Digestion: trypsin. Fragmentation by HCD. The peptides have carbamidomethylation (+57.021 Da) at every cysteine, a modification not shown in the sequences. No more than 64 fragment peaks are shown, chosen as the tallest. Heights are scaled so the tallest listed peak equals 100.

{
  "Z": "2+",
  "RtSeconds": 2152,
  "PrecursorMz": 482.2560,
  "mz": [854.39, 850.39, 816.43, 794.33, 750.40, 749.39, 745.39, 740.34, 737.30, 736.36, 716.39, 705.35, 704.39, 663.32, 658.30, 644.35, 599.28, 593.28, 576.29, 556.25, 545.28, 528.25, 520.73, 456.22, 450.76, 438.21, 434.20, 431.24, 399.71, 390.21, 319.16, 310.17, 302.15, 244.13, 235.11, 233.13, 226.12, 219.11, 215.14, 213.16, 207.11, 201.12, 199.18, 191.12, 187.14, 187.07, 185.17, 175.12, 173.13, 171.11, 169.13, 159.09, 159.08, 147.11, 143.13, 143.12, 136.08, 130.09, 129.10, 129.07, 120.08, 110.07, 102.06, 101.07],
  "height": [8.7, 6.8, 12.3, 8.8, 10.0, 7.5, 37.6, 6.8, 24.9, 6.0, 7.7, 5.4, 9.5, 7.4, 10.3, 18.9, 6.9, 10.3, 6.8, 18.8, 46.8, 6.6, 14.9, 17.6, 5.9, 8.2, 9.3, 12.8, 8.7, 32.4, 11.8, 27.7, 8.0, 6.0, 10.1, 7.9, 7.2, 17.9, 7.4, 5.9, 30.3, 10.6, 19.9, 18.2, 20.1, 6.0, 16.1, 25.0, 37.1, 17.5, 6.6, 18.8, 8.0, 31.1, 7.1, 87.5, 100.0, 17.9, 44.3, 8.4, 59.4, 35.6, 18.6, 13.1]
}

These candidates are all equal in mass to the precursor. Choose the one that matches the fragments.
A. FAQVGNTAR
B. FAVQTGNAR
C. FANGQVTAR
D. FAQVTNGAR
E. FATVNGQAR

E, which is FATVNGQAR.

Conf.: 99%
Interpreted peaks: y1 at 175.12; y4 at 431.24; y5 at 545.28; y6 at 644.35; y7 at 745.39; y8 at 816.43; b2 at 219.11; y5-NH3 at 528.25; y8-H2O(2+) at 399.71; b3-H2O at 302.15; a2 at 191.12; imm Q at 101.07; imm F at 120.08